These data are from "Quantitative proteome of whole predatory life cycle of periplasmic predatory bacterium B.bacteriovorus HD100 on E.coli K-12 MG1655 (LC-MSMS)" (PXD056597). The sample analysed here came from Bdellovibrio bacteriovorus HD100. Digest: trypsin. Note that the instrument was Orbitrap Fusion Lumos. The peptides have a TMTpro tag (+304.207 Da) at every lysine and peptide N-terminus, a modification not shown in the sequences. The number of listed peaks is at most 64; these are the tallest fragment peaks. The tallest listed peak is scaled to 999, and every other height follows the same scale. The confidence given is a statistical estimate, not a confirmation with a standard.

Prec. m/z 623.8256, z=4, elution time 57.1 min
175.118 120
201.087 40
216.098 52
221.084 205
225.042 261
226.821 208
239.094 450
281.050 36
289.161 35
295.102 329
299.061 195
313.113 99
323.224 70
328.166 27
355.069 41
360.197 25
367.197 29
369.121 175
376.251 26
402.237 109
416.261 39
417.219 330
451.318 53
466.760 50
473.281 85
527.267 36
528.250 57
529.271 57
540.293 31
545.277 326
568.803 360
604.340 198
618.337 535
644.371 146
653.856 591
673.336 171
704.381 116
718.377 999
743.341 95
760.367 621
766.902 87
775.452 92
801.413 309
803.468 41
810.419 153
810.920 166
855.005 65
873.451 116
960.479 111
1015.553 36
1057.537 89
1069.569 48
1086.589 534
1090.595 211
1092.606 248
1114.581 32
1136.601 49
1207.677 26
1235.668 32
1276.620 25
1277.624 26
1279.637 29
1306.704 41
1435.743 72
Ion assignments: 175.118 y1 | 289.161 y2 | 360.197 y3 | 417.219 y4 | 545.277 y5 | 673.336 y6 | 760.367 y7 | 873.451 y8 | 960.479 y9 | 1057.537 y10 | 529.271 y10++ | 803.468 b4 | 402.237 b4++ | 466.760 b5++ | 540.293 b6++ | 1136.601 b7 | 568.803 b7++ | 1235.668 b8 | 618.337 b8++ | 1306.704 b9 | 653.856 b9++ | 1435.743 b10 | 718.377 b10++ | 766.902 b11++ | 810.419 b12++ | 528.250 y5-NH3 | 743.341 y7-NH3 | 801.413 b12-H2O++ | 1207.677 a8 | 201.087 internal AE | 216.098 internal SQ | 810.920 b12++ isotope
Candidate sequences:
1. NRIDEFGVAEPSISQQGANR (0.99)
Modified residues: only the fixed ones
Formula: C99[13C]7H171N31[15N]2O36
Matched intensity: 59%
Bonds covered: 16 of 19
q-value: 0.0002
Protein match: Protein translocase subunit SecD (secD, Q6MKZ2)
Residues whose order the peaks leave open: N1-D4